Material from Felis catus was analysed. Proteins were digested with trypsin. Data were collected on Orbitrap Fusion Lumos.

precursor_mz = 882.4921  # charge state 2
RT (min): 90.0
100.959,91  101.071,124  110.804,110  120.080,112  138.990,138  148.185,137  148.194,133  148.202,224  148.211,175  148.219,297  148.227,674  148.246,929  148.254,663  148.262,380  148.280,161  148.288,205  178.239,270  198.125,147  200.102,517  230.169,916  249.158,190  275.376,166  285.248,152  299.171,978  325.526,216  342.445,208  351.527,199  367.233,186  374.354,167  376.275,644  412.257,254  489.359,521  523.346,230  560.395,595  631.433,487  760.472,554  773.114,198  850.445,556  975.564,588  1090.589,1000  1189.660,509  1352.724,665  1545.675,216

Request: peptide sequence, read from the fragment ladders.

With m/z 882.4921 and charge 2+, the precursor has a neutral mass of 1762.970 Da.

y-ion series, C-terminus onward, starting at 19.018 (water plus a proton):
y1 376.275: +357.257 = K(+229.16)
y2 489.359: +113.084 = L/I
y3 560.395: +71.036 = A
y4 631.433: +71.038 = A
y5 760.472: +129.039 = E
y7 975.564: +215.092 = a mass that would fit N + T, or Q + S
y8 1090.589: +115.025 = D
y9 1189.660: +99.071 = V
y10 1352.724: +163.064 = Y
Whole peptide (MH+) minus the last y ion: 411.25 = a gap, left open

b ions: N-terminus first, starting mass one proton (1.007):
b2 200.102: +199.095 = a mass that would fit A + Q
b3 299.171: +99.069 = V
b4 412.257: +113.086 = L/I

Partial sequence: (199.095 Da)VLYVD(215.092 Da)EAALK(tmt). I and L are not distinguished.

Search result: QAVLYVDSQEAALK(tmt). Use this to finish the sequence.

The gap of 199.095 is QA, calculated 199.096.
The gap of 215.092 is SQ, calculated 215.091.
The whole peptide comes to 1762.967 Da, against 1762.970 measured.

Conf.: very high, 98%
Peaks accounted for: 376.275 (y1), 489.359 (y2), 560.395 (y3), 631.433 (y4), 760.472 (y5), 975.564 (y7), 1090.589 (y8), 1189.660 (y9), 1352.724 (y10), 200.102 (b2), 299.171 (b3), 412.257 (b4), 101.071 (a1), 230.169 (intact tag)